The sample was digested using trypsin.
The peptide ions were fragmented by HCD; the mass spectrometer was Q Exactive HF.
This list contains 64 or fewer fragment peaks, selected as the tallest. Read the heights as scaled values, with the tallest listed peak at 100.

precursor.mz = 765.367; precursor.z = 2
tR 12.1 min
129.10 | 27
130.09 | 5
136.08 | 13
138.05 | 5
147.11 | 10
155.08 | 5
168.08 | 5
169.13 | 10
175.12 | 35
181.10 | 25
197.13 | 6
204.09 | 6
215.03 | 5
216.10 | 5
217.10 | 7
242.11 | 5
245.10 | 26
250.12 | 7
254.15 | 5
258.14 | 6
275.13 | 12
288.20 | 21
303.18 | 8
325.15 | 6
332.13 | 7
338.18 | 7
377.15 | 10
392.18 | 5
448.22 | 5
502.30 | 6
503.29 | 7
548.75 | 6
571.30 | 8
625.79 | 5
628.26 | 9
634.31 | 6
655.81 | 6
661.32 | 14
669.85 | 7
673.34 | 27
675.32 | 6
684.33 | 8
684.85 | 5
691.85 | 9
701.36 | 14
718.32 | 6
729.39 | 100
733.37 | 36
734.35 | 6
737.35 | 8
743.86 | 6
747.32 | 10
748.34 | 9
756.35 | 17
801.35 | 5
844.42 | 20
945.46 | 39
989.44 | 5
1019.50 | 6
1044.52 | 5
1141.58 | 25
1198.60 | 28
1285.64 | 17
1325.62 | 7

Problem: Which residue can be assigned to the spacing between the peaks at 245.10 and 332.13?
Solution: gap=87.03; residue=serine (S); residue mass=87.03

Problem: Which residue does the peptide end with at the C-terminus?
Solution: R, that is, arginine.

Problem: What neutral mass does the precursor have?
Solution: Computed: 1528.719 Da. Method: (m/z − 1.00728) × 2.

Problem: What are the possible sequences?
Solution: M(ox)PSGPVTDPETVQR [almost certain, 99%]

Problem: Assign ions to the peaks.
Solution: 155.08 = int GP, 169.13 = int PV-CO, 175.12 = y1, 181.10 = b2-CH4SO, 197.13 = int PV, 217.10 = a2, 242.11 = int PSG, 245.10 = b2, 254.15 = int GPV, 303.18 = y2, 325.15 = b4-CH4SO, 332.13 = b3, 503.29 = y4, 571.30 = y10++, 634.31 = y12-H2O++, 691.85 = y13++, 729.39 = y6, 733.37 = p-CH4SO++, 737.35 = b8-CH4SO, 756.35 = p-H2O++, 801.35 = b8, 844.42 = y7, 945.46 = y8, 1044.52 = y9, 1141.58 = y10, 1198.60 = y11, 1285.64 = y12

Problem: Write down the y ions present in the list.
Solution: y1, y2, y4, y6, y7, y8, y9, y10, y11, y12 and y13.